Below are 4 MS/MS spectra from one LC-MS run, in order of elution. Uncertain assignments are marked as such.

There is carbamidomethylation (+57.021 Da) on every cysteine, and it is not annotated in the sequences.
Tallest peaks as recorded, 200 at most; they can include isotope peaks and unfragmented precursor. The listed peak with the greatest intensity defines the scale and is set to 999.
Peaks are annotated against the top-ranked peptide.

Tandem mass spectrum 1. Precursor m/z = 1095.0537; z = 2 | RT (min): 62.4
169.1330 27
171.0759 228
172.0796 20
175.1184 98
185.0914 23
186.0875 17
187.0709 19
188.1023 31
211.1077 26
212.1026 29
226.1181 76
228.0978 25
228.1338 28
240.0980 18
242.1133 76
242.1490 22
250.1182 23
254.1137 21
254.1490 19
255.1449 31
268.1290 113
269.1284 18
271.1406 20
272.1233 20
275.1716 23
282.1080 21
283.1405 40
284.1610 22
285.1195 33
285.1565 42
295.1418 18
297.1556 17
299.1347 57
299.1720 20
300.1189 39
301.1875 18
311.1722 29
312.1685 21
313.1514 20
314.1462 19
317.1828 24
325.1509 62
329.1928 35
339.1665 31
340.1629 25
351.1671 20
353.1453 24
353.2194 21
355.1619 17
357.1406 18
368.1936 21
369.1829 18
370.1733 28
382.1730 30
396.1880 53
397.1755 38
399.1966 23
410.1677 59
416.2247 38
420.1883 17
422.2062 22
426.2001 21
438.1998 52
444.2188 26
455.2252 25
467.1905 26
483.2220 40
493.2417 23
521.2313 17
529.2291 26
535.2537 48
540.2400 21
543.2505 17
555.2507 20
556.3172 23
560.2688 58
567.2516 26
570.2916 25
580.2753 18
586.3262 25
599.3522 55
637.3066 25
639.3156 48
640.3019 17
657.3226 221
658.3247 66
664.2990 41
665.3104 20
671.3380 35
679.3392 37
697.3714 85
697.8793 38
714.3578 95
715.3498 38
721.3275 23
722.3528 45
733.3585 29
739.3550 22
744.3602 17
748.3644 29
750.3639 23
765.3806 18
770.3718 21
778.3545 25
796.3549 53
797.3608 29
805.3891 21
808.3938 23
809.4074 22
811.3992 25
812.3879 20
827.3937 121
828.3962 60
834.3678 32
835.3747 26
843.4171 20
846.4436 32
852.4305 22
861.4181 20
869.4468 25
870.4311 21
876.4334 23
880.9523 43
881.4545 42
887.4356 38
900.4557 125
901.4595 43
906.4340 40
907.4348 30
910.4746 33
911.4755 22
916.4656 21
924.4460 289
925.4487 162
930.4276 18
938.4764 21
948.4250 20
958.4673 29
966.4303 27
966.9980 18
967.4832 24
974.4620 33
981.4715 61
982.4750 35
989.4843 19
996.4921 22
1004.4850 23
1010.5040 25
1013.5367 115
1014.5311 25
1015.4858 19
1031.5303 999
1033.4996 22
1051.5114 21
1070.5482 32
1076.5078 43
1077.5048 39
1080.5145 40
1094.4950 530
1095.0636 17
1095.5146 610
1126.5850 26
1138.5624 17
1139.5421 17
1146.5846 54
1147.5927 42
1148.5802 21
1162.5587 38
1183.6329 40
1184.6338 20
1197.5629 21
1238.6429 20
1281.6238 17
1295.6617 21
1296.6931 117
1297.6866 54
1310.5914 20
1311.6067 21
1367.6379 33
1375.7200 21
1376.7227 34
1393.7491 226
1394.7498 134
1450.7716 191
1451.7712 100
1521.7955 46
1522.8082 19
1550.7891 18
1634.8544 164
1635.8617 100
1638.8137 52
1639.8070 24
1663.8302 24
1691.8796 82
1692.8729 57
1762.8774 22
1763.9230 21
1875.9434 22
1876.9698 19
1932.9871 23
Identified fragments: 175.1184 is y1+ +R; 329.1928 is y3+ +GP; 416.2247 is y4+ +S; 586.3262 is y6+ +GI; 843.4171 is y8+ +EQ; 900.4557 is y9+ +G; 1013.5367 is y10+ +I; 1183.6329 is y12+ +GL; 1296.6931 is y13+ +P(ox); 1393.7491 is y14+ +P; 697.3714 is y14++; 1450.7716 is y15+ +G; 1521.7955 is y16+ +A; 1634.8544 is y17+ +P(ox); 1691.8796 is y18+ +G; 846.4436 is y18++; 1762.8774 is y19+ +A; 1875.9434 is y20+ +P(ox); 938.4764 is y20++; 1932.9871 is y21+ +G; 966.9980 is y21++; 314.1462 is b4+; 555.2507 is b7+ +P(ox)AG; 796.3549 is b10+ +P(ox)AG; 255.1449 is y2-NH3+; 312.1685 is y3-NH3+; 399.1966 is y4-NH3+; 996.4921 is y10-NH3+; 1375.7200 is y14-H2O+; 1376.7227 is y14-NH3+; 809.4074 is y17-NH3++; 958.4673 is y21-NH3++; 240.0980 is b3-NH3+; 410.1677 is b5-NH3+; 721.3275 is b9-H2O+; 778.3545 is b10-H2O+; 226.1181 is AGP internal; 242.1133 is GP(ox)A internal; 268.1290 is GPP(ox) internal; 284.1610 is P(ox)GL internal; 299.1347 is QGP(ox) internal; 299.1720 is QGI internal; 313.1514 is AGP(ox)A internal; 325.1509 is GPP(ox)G internal; 339.1665 is P(ox)AGP internal; 355.1619 is P(ox)AGP(ox) internal; 370.1733 is AQGP(ox) internal; 426.2001 is P(ox)AGP(ox)A internal; 483.2220 is P(ox)AGP(ox)AG internal; 697.8793 is y14++ M+1; 797.3608 is b10+ M+1; 901.4595 is y9+ M+1; 1014.5311 is y10+ M+1; 1184.6338 is y12+ M+1; 1297.6866 is y13+ M+1; 1394.7498 is y14+ M+1; 1451.7712 is y15+ M+1; 1522.8082 is y16+ M+1; 1635.8617 is y17+ M+1; 1692.8729 is y18+ M+1
Top hit: GAQGP(ox)AGP(ox)AGPP(ox)GLIGEQGISGPR (medium)
Measured neutral mass: 2188.093 Da

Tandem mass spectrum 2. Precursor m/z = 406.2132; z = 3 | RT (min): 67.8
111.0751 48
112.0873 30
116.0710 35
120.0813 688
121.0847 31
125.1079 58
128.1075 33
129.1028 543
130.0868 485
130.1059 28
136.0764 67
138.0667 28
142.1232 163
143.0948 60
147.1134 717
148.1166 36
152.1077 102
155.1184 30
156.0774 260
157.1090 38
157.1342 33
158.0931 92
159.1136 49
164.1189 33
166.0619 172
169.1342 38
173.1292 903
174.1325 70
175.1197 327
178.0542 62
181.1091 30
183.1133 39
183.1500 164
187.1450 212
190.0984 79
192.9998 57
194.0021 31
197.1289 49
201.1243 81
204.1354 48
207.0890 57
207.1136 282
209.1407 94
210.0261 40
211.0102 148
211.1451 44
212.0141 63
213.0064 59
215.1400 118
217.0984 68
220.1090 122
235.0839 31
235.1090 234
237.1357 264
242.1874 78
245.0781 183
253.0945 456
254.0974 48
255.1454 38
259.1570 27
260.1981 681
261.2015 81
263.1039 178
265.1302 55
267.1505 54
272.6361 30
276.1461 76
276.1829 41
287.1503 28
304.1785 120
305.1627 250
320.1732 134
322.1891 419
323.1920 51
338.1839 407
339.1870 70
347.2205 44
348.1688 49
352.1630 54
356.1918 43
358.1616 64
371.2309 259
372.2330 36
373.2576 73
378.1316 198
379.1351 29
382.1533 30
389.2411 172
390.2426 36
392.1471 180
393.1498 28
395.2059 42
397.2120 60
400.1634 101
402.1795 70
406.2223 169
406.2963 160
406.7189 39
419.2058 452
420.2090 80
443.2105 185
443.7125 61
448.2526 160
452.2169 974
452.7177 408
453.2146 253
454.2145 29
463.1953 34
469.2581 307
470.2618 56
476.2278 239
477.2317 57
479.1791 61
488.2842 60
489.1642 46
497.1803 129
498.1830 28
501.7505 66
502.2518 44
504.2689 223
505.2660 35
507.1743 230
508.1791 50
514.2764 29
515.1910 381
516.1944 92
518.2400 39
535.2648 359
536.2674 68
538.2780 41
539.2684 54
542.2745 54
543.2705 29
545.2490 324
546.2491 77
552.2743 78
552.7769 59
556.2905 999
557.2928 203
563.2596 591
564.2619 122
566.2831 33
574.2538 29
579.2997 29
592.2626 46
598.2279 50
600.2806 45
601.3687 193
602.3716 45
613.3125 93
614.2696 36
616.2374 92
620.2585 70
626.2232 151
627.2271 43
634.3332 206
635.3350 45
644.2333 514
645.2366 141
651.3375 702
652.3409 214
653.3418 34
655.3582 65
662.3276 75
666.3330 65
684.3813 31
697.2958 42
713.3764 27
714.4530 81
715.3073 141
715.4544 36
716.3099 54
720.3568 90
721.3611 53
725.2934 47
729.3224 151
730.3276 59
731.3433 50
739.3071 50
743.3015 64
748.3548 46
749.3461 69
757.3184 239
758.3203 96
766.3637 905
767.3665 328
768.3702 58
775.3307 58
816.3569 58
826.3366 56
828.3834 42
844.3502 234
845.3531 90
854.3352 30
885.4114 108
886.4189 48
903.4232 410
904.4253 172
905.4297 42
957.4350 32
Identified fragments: 147.1134 is y1+ +K; 260.1981 is y2+ +L; 389.2411 is y3+ +E; 504.2689 is y4+ +D; 651.3375 is y5+ +F; 766.3637 is y6+ +N(deam); 903.4232 is y7+ +H; 452.2169 is y7++; 501.7505 is y8++ +V; 552.2743 is y9++ +T; 215.1400 is b2+ +LT; 957.4350 is b8+; 129.1028 is y1-H2O+; 130.0868 is y1-NH3+; 242.1874 is y2-H2O+; 371.2309 is y3-H2O+; 748.3548 is y6-H2O+; 885.4114 is y7-H2O+; 443.2105 is y7-H2O++; 543.2705 is y9-H2O++; 197.1289 is b2-H2O+; 187.1450 is a2+; 320.1732 is TVH-H2O internal; 338.1839 is TVH internal; 352.1630 is VHN(deam) internal; 358.1616 is DEL internal; 378.1316 is N(deam)FD internal; 392.1471 is FDE internal; 400.1634 is HN(deam)F internal; 453.2146 is TVHN(deam) internal; 507.1743 is N(deam)FDE internal; 515.1910 is HN(deam)FD internal; 120.0813 is imm F; 121.0847 is imm F M+1; 130.1059 is y1-H2O+ M+1; 148.1166 is y1+ M+1; 261.2015 is y2+ M+1; 339.1870 is TVH internal M+1; 372.2330 is y3-H2O+ M+1; 379.1351 is N(deam)FD internal M+1; 390.2426 is y3+ M+1; 393.1498 is FDE internal M+1; 443.7125 is y7-H2O++ M+1; 452.7177 is y7++ M+1; 454.2145 is TVHN(deam) internal M+1; 502.2518 is y8++ M+1; 508.1791 is N(deam)FDE internal M+1; 516.1944 is HN(deam)FD internal M+1; 552.7769 is y9++ M+1; 652.3409 is y5+ M+1; 653.3418 is y5+ M+2; 767.3665 is y6+ M+1; 768.3702 is y6+ M+2; 886.4189 is y7-H2O+ M+1; 904.4253 is y7+ M+1; 905.4297 is y7+ M+2
Top hit: LTVHN(deam)FDELK (high)
Formula: C55H85N13O18; Error: +3.5 ppm; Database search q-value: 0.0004; Measured neutral mass: 1215.618 Da; Order not fixed by the main ion series: none

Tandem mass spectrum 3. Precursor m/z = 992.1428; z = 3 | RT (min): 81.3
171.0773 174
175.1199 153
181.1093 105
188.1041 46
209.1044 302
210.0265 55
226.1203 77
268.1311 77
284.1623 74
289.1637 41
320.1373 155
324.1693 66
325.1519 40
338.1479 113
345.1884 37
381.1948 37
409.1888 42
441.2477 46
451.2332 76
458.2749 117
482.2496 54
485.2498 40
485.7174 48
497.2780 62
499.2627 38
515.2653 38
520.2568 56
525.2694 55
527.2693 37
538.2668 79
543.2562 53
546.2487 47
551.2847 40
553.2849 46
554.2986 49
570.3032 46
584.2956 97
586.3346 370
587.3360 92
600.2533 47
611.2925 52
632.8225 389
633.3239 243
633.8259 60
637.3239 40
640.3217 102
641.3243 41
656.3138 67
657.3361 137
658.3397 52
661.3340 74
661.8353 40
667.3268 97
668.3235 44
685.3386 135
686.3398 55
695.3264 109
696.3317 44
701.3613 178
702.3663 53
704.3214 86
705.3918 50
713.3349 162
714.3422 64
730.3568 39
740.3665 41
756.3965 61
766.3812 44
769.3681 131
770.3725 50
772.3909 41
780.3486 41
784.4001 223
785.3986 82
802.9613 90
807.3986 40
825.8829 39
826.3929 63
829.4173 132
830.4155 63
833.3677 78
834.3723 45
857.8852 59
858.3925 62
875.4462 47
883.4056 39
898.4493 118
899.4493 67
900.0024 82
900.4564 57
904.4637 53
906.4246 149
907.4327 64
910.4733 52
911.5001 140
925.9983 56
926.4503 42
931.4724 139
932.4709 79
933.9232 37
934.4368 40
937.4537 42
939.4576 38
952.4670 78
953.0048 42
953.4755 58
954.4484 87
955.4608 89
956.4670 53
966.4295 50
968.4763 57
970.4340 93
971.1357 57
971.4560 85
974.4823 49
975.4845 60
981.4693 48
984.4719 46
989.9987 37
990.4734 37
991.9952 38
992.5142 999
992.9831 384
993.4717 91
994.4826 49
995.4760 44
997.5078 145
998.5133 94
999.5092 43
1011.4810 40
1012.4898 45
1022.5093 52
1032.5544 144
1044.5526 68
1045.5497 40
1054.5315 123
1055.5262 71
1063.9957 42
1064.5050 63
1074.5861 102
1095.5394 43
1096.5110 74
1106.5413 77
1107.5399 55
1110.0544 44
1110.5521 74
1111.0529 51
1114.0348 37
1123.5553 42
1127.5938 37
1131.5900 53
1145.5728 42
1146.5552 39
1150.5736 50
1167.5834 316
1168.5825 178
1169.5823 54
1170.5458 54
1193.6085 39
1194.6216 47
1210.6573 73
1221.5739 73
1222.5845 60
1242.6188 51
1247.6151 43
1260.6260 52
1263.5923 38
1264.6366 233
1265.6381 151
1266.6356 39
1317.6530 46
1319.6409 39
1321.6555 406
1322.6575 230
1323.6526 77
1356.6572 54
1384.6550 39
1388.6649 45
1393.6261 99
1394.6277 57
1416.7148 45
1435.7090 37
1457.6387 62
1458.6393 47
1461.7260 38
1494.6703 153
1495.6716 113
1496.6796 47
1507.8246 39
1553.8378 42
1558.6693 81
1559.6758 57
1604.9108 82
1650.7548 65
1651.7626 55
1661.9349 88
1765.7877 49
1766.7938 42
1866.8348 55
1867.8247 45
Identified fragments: 175.1199 is y1+ +R; 409.1888 is y3+ +SM(ox); 546.2487 is y4+ +H; 704.3214 is y6+ +SA; 833.3677 is y7+ +E; 970.4340 is y8+ +H; 485.7174 is y8++; 1170.5458 is y10+ +SL; 1457.6387 is y13+ +GN(deam)D; 1558.6693 is y14+ +T; 857.8852 is y16++ +GV; 209.1044 is b2+ +HA; 338.1479 is b3+ +E; 451.2332 is b4+ +L; 226.1203 is b4++; 538.2668 is b5+ +S; 685.3386 is b6+ +F; 784.4001 is b7+ +V; 931.4724 is b8+ +F; 1044.5526 is b9+ +L; 1260.6260 is b11+ +TD; 1317.6530 is b12+ +G; 1416.7148 is b13+ +V; 345.1884 is y3-CH4SO+; 482.2496 is y4-CH4SO+; 553.2849 is y5-CH4SO+; 600.2533 is y5-NH3+; 640.3217 is y6-CH4SO+; 769.3681 is y7-CH4SO+; 906.4246 is y8-CH4SO+; 1106.5413 is y10-CH4SO+; 1221.5739 is y11-CH4SO+; 1393.6261 is y13-CH4SO+; 1494.6703 is y14-CH4SO+; 1650.7548 is y16-CH4SO+; 825.8829 is y16-CH4SO++; 1765.7877 is y17-CH4SO+; 1866.8348 is y18-CH4SO+; 320.1373 is b3-H2O+; 520.2568 is b5-H2O+; 667.3268 is b6-H2O+; 766.3812 is b7-H2O+; 1127.5938 is b10-H2O+; 1242.6188 is b11-H2O+; 937.4537 is b18-H2O++; 181.1093 is a2+; 657.3361 is a6+; 641.3243 is y6-CH4SO+ M+1; 658.3397 is a6+ M+1; 686.3398 is b6+ M+1; 770.3725 is y7-CH4SO+ M+1; 785.3986 is b7+ M+1; 834.3723 is y7+ M+1; 858.3925 is y16++ M+1; 907.4327 is y8-CH4SO+ M+1; 932.4709 is b8+ M+1; 1045.5497 is b9+ M+1; 1107.5399 is y10-CH4SO+ M+1; 1222.5845 is y11-CH4SO+ M+1; 1394.6277 is y13-CH4SO+ M+1; 1458.6393 is y13+ M+1; 1495.6716 is y14-CH4SO+ M+1; 1496.6796 is y14-CH4SO+ M+2; 1559.6758 is y14+ M+1; 1651.7626 is y16-CH4SO+ M+1; 1766.7938 is y17-CH4SO+ M+1; 1867.8247 is y18-CH4SO+ M+1
Top hit: HAELSFVFLTDGVTGN(deam)DSLHESAHSM(ox)R (medium) / HAELSFVFLTDGVTGNDSLHESAHSM(ox)R selected as M+1 (very low)
The extra dalton could be deamidation or an isotope peak.
Measured neutral mass: 2973.407 Da

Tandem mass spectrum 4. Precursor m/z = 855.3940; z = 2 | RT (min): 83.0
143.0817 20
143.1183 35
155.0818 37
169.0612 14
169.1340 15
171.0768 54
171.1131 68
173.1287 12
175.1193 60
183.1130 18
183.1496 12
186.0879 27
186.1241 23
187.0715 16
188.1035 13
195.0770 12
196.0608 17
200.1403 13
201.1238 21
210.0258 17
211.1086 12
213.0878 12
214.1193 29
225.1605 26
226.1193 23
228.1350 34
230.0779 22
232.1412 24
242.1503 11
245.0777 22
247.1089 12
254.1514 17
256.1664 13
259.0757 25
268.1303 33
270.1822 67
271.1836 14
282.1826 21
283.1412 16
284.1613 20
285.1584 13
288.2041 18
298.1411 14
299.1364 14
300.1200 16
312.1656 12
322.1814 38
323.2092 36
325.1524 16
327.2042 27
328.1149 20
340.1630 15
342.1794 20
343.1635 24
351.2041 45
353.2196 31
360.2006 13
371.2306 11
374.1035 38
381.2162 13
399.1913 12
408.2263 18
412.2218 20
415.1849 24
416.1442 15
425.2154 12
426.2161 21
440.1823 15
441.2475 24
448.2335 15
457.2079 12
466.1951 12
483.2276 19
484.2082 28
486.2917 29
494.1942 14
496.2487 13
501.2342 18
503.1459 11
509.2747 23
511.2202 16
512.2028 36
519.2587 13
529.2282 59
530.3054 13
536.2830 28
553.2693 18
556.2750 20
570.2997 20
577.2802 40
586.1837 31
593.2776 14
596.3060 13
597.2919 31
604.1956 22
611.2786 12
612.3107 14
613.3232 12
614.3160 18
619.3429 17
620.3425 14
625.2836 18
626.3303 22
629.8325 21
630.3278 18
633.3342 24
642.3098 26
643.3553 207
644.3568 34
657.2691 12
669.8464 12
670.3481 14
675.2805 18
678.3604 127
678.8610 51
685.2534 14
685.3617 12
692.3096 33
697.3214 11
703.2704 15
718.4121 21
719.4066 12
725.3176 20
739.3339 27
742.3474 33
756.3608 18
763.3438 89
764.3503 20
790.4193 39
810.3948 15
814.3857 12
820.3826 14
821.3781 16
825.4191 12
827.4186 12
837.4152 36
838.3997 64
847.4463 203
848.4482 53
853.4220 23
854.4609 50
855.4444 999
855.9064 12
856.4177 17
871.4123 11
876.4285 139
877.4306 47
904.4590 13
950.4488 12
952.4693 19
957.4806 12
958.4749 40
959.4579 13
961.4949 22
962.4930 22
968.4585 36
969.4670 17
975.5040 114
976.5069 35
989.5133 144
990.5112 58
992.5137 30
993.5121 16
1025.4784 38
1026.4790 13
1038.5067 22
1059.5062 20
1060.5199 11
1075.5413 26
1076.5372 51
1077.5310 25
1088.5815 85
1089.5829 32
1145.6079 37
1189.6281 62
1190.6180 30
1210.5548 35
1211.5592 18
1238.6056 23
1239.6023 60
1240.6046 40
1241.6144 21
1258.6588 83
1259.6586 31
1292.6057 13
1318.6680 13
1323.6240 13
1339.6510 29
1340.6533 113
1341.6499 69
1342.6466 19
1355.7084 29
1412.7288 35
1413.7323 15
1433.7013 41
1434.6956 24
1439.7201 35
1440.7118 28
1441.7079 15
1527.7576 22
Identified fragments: 175.1193 is y1+ +R; 448.2335 is y3+ +LC; 577.2802 is y4+ +E; 692.3096 is y5+ +D; 763.3438 is y6+ +A; 876.4285 is y7+ +L; 989.5133 is y8+ +I; 1088.5815 is y9+ +V; 1189.6281 is y10+ +T; 1318.6680 is y11+ +E; 1433.7013 is y12+ +N(deam); 675.2805 is y5-NH3+; 536.2830 is y9-NH3++; 213.0878 is b2-CH4SO+; 259.0757 is b2-H2O+; 328.1149 is b3-CH4SO+; 374.1035 is b3-H2O+; 503.1459 is b4-H2O+; 604.1956 is b5-H2O+; 703.2704 is b6-H2O+; 764.3503 is y6+ M+1; 877.4306 is y7+ M+1; 990.5112 is y8+ M+1; 1089.5829 is y9+ M+1; 1434.6956 is y12+ M+1
Top hit: EM(ox)N(deam)ETVILADELCR (fairly high)
Formula: C69H116N18O28S2; Error: +5.1 ppm; Measured neutral mass: 1708.773 Da; Order not fixed by the main ion series: E1-M2, L12-C13

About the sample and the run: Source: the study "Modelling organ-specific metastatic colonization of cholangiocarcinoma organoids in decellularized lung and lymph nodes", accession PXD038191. Species: Homo sapiens. Decellularized scaffolds homogenized, reduced, alkylated, PNGase F and trypsin digested, C18 stage-tip desalted; nanoLC 90 min gradient, Orbitrap Fusion Lumos, HCD data-dependent acquisition, label-free. Recorded for this sample: material: decellularized lung tissue. Proteins were digested with trypsin. Fragment spectra were generated by HCD and measured on Orbitrap Fusion Lumos.